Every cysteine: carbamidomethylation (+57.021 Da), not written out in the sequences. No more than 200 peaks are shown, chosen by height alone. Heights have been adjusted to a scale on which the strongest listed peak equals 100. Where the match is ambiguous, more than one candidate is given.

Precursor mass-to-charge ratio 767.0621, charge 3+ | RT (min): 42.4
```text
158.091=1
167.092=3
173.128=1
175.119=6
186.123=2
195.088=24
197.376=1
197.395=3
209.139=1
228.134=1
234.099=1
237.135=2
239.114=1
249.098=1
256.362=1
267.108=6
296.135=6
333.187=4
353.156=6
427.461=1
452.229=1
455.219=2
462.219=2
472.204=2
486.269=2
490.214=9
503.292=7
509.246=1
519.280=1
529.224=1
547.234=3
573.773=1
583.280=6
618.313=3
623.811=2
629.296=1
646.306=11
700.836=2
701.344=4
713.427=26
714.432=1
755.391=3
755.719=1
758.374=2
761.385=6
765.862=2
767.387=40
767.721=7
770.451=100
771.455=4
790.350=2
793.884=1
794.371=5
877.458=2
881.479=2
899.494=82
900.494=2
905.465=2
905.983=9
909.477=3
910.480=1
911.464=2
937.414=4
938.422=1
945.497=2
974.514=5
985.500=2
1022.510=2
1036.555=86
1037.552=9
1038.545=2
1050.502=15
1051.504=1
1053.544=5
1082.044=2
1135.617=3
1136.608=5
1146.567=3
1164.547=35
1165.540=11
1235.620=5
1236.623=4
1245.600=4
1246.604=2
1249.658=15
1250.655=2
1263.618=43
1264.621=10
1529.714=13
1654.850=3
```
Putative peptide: HGTGHGVGSFLNVHEGPIGIGTR (prob. 99%)
Mods: none; Monoisotopic mass: 2298.1618 Da; Mass error: +1.2 ppm; Cleavages seen: 17 of 22; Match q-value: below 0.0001; Neutral mass: 2298.164 Da; Residues the ladder does not order: H1-G2, G8-S9, P17-I18, G19-I20, G21-T22
Annotated peaks: y1-NH3 = 158.091 | a2 = 167.092 | y1 = 175.119 | b2 = 195.088 | internal-VH-CO = 209.139 | internal-LN = 228.134 | internal-VH = 237.135 | internal-HE-CO = 239.114 | internal-HE-H2O = 249.098 | internal-HE = 267.108 | b3 = 296.135 | y3 = 333.187 | b4 = 353.156 | a5 = 462.219 | b5-H2O = 472.204 | y5-NH3 = 486.269 | b5 = 490.214 | y5 = 503.292 | b6-H2O = 529.224 | b6 = 547.234 | b12-H2O++ = 573.773 | a7 = 618.313 | b13-NH3++ = 623.811 | b7 = 646.306 | b14++ = 700.836 | y7 = 713.427 | y7 13C = 714.432 | parent-NH3+++ = 761.385 | y8 = 770.451 | y8 13C = 771.455 | b9 = 790.350 | b16++ = 793.884 | y9-H2O = 881.479 | y9 = 899.494 | y9 13C = 900.494 | y18++ = 905.465 | b10 = 937.414 | b10 13C = 938.422 | a11 = 1022.510 | y10 = 1036.555 | y10 13C = 1037.552 | b11 = 1050.502 | b11 13C = 1051.504 | y11 = 1135.617 | b12 = 1164.547 | a13 = 1235.620 | a13 13C = 1236.623 | b13-H2O = 1245.600 | b13-H2O 13C = 1246.604 | y12 = 1249.658 | y12 13C = 1250.655 | b13 = 1263.618 | b13 13C = 1264.621 | b15 = 1529.714

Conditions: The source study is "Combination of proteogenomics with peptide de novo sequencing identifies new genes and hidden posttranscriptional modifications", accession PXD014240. Sample from Sordaria macrospora. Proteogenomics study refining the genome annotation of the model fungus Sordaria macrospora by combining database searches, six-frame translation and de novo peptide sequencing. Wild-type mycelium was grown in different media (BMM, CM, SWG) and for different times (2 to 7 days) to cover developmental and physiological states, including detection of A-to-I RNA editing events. Sample details: strain: R19027 (wild type); genotype: wild type; genome: PRJNA391581; material: mycelium; time: 7 days; medium: BMM liquid medium; method: trypsin digestion, pH 8. The proteins had been digested by trypsin.